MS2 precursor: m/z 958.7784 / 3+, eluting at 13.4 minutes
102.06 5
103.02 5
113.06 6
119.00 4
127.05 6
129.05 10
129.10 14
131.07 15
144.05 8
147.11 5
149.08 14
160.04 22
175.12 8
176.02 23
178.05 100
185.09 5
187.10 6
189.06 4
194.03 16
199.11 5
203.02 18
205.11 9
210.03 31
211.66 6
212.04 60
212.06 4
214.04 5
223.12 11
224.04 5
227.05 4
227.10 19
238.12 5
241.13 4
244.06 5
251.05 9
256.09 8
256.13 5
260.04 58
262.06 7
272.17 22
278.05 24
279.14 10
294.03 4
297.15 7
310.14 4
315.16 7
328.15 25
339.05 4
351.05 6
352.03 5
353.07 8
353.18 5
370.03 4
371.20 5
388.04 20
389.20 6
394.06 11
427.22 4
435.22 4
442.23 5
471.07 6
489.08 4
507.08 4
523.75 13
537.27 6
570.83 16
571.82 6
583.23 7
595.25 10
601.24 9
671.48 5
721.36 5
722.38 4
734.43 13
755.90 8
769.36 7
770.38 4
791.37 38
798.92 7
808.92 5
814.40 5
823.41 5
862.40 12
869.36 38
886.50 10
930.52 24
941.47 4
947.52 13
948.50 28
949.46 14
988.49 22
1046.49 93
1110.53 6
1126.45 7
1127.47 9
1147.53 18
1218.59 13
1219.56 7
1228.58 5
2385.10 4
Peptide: GSEPETPSEKVEGSNGAATPSAPVC(+57.02)GSGSK
P(correct): 90%
Precursor error: +5.2 ppm; Intensity explained: 20%; Bonds covered: 9 of 29; Source protein: SRC kinase signaling inhibitor 1 (Srcin1, Q9QWI6); Location: 657-686; Observed mass: 2873.313 Da
Identified fragments: {"y11": 1046.49, "y8": 791.37, "y12": 1147.53, "y1-H2O": 129.10, "y11++": 523.75, "y13": 1218.59, "y9": 862.40, "y6": 595.25, "b6": 601.24, "b3-H2O": 256.09, "b6-H2O": 583.23, "b2-H2O": 127.05, "E immonium": 102.06, "y1": 147.11, "y5": 435.22}

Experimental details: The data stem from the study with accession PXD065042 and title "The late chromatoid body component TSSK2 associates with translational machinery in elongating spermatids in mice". The sample analysed here came from Mus musculus. Enzyme used for proteolysis: trypsin. MS2 spectra: HCD, acquired on Q Exactive HF.